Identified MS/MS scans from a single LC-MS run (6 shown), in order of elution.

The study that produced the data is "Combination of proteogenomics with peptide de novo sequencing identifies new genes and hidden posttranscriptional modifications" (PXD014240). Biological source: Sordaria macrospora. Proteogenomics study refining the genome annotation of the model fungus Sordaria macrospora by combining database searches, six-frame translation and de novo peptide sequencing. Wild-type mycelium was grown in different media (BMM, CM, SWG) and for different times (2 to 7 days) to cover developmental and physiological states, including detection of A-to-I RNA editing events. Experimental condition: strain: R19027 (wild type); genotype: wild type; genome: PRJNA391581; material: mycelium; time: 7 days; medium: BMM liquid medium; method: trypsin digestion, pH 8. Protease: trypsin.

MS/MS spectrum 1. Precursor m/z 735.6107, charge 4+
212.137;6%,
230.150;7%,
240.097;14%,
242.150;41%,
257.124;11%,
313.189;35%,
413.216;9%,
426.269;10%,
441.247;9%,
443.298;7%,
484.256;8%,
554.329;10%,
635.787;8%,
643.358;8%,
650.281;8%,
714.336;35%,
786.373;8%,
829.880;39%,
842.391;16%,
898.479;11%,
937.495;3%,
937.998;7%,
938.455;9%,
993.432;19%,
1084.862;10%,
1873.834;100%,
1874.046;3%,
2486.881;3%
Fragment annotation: y7 at 898.48, y13²⁺ at 786.37, y14²⁺ at 829.88, y16 at 1873.83, b2 at 242.15, b3 at 313.19, b4 at 426.27, b5 at 554.33, internal QQ at 257.12, internal QALQ at 441.25
Proposed peptide: LQALQQQQQSQSETQGEESNEHKRK (confidence 90%)

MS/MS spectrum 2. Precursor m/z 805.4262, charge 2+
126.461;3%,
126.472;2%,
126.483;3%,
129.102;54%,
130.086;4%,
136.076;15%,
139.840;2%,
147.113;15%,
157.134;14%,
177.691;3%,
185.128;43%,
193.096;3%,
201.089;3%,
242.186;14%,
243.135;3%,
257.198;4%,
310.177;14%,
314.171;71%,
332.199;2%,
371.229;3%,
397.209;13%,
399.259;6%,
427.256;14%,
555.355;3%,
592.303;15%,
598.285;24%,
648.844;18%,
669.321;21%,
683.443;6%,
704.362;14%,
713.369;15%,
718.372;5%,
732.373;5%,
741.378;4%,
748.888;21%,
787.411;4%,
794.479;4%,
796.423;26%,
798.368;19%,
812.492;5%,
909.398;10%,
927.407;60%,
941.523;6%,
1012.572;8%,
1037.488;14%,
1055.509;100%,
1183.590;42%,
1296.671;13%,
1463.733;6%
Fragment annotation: y1 at 147.11, y2 at 310.18, y3 at 397.21, y6 at 598.29, y7 at 669.32, y8 at 798.37, y9 at 927.41, y10 at 1055.51, y11 at 1183.59, y11²⁺ at 592.30, y12 at 1296.67, y12²⁺ at 648.84, y13²⁺ at 713.37, y14²⁺ at 748.89, b2 at 185.13, b3 at 314.17, b4 at 427.26, b5 at 555.36, b6 at 683.44, b7 at 812.49, b8 at 941.52, b9 at 1012.57, b14 at 1463.73, b14²⁺ at 732.37, y1-H2O at 129.10, y1-NH3 at 130.09, y9-H2O at 909.40, y10-H2O at 1037.49, y13-H2O²⁺ at 704.36, b7-H2O at 794.48, a2 at 157.13, a4 at 399.26, precursor-H2O²⁺ at 796.42, internal AE at 201.09, internal LK at 242.19, internal EL at 243.14, internal KK at 257.20, internal ELK at 371.23, imm Y at 136.08
Proposed peptide: LAELKKEEAGGSSYK (confidence 99%)

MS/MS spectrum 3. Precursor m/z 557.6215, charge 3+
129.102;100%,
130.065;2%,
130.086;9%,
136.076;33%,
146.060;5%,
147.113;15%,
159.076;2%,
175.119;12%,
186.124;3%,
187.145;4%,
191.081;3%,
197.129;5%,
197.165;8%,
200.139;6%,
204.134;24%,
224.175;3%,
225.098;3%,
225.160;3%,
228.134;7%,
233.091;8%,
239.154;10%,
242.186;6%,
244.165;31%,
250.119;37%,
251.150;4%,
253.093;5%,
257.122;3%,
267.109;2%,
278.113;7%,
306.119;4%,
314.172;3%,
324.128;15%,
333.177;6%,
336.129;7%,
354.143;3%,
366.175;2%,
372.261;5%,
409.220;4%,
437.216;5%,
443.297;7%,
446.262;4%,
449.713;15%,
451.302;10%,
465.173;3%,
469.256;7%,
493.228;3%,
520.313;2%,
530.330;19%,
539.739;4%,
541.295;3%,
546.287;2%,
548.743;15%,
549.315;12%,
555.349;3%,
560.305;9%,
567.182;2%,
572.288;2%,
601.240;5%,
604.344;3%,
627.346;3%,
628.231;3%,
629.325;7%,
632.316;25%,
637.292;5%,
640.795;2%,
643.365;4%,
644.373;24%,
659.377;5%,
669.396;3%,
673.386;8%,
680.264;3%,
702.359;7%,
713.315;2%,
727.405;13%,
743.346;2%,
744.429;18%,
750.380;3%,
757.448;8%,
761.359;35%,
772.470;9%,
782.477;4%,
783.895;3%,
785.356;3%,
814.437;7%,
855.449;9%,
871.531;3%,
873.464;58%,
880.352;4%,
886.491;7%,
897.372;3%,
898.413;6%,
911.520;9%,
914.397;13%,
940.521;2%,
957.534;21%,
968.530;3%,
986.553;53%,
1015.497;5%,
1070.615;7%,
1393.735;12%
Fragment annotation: y1 at 147.11, y2 at 244.17, y3 at 372.26, y4 at 443.30, y5 at 530.33, y6 at 644.37, y7 at 757.45, y8 at 886.49, y9 at 957.53, y10 at 1070.62, y11²⁺ at 604.34, y13 at 1393.74, b2 at 278.11, b5 at 601.24, b7 at 785.36, b8 at 914.40, y1-H2O at 129.10, y1-NH3 at 130.09, y6-NH3 at 627.35, y6-NH3²⁺ at 314.17, y9-NH3 at 940.52, b8-NH3 at 897.37, a2 at 250.12, internal ADH at 324.13, internal DHI at 366.18, internal ADHI at 437.22, imm Y at 136.08
Proposed peptide: NYADHIAELNSAKPK (confidence 99%)

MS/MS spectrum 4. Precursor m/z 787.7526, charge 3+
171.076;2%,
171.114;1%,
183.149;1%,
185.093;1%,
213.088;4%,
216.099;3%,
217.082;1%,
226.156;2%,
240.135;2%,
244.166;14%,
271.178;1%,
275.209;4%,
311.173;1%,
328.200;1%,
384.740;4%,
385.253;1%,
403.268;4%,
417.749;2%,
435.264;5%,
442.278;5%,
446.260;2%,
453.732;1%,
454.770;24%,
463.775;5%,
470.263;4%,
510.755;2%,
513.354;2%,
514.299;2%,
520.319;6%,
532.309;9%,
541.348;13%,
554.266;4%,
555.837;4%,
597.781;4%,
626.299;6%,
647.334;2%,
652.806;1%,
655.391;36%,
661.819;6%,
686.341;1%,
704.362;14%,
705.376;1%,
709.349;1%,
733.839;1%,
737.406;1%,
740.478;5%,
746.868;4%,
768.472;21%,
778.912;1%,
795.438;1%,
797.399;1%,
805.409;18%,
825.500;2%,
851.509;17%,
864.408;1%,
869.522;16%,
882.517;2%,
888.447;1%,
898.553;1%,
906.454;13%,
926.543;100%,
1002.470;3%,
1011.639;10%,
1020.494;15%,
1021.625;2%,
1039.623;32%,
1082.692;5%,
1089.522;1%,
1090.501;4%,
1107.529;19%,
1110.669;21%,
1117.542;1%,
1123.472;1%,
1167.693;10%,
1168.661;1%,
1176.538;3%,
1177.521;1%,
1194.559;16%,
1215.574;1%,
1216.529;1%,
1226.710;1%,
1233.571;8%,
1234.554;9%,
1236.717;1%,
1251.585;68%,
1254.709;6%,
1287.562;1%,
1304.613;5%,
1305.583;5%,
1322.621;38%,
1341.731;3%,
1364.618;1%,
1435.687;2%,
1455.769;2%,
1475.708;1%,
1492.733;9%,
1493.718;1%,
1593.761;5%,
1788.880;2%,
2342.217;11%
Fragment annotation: y2 at 275.21, y3 at 403.27, y4 at 532.31, y5 at 647.33, y6 at 704.36, y7 at 805.41, y8 at 906.45, y8²⁺ at 453.73, y9 at 1020.49, y9²⁺ at 510.76, y10 at 1107.53, y10²⁺ at 554.27, y11 at 1194.56, y11²⁺ at 597.78, y12 at 1251.59, y12²⁺ at 626.30, y13 at 1322.62, y13²⁺ at 661.82, y14 at 1435.69, y15 at 1492.73, y15²⁺ at 746.87, y16 at 1593.76, y16²⁺ at 797.40, b4 at 442.28, b5 at 541.35, b5²⁺ at 271.18, b6 at 655.39, b6²⁺ at 328.20, b7 at 768.47, b7²⁺ at 384.74, b8 at 869.52, b8²⁺ at 435.26, b9 at 926.54, b9²⁺ at 463.78, b10 at 1039.62, b10²⁺ at 520.32, b11 at 1110.67, b11²⁺ at 555.84, b12 at 1167.69, b13 at 1254.71, b14 at 1341.73, b15 at 1455.77, b16²⁺ at 778.91, y4-H2O at 514.30, y6-H2O at 686.34, y8-H2O at 888.45, y9-H2O at 1002.47, y10-H2O at 1089.52, y10-NH3 at 1090.50, y11-H2O at 1176.54, y11-NH3 at 1177.52, y12-H2O at 1233.57, y12-NH3 at 1234.55, y13-H2O at 1304.61, y13-NH3 at 1305.58, y13-H2O²⁺ at 652.81, y14-H2O²⁺ at 709.35, y15-NH3 at 1475.71, b8-H2O at 851.51, b9-H2O²⁺ at 454.77, b10-H2O at 1021.63, b13-H2O at 1236.72, a5 at 513.35, a7 at 740.48, a9 at 898.55, a10 at 1011.64, internal GL at 171.11, internal NT at 216.10
Proposed peptide: RATLVNLTGLAGSSNTTGDEQKK (confidence 99%)

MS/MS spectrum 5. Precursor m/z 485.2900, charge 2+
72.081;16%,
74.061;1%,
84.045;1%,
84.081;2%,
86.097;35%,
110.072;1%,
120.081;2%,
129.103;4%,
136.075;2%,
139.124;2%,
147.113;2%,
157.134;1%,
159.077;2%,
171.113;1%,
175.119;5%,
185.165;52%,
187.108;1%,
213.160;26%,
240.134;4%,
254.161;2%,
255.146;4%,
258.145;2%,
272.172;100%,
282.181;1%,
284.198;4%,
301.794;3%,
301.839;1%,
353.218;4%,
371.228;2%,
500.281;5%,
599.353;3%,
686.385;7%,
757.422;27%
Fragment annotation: y1 at 175.12, y2 at 272.17, y4 at 500.28, y5 at 599.35, y6 at 686.39, y7 at 757.42, b2 at 213.16, b3 at 284.20, b4 at 371.23, y2-H2O at 254.16, y2-NH3 at 255.15, b4-H2O at 353.22, a2 at 185.17, internal AS at 159.08, internal VA at 171.11, internal SV at 187.11, internal VAS-H2O at 240.13, internal VAS at 258.15, imm V at 72.08, imm L/I at 86.10
Proposed peptide: LVASVLDPR (confidence 99%)

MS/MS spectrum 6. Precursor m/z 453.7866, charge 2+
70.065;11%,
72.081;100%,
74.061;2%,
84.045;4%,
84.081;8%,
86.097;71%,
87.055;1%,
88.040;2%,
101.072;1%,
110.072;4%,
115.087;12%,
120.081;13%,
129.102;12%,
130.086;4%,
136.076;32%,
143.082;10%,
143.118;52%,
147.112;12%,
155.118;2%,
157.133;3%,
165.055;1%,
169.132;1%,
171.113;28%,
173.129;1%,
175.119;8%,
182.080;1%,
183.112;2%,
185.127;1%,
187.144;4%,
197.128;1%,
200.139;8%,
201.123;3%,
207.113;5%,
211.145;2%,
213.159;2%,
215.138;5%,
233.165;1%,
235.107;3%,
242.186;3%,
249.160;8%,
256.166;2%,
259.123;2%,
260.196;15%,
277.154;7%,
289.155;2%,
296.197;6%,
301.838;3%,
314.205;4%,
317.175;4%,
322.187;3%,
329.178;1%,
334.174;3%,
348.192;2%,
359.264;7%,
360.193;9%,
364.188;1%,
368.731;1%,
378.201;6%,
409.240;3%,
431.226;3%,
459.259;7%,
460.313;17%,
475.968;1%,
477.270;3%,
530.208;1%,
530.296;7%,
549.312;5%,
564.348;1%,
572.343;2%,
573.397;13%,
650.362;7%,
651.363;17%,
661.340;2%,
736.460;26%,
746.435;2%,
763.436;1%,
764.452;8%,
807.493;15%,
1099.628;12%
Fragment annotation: y1 at 147.11, y2 at 260.20, y3 at 359.26, y4 at 460.31, y5 at 573.40, y6 at 736.46, y6²⁺ at 368.73, y7 at 807.49, b2 at 171.11, b3 at 334.17, y1-H2O at 129.10, y1-NH3 at 130.09, y2-H2O at 242.19, b5-H2O at 530.30, a2 at 143.12, internal TV-CO at 173.13, internal TV-H2O at 183.11, internal LT-CO at 187.14, internal LT-H2O at 197.13, internal TV at 201.12, internal AY-CO at 207.11, internal VL at 213.16, internal LT at 215.14, internal AY at 235.11, internal YL-CO at 249.16, internal YL at 277.15, internal LTV-H2O at 296.20, internal LTV at 314.21, internal AYL at 348.19, internal YLT-H2O at 360.19, internal YLT at 378.20, internal YLTV at 477.27, imm V at 72.08, imm T at 74.06, imm K-NH3 at 84.08, imm L/I at 86.10, imm Y at 136.08
Proposed peptide: VAYLTVLK (confidence 99%)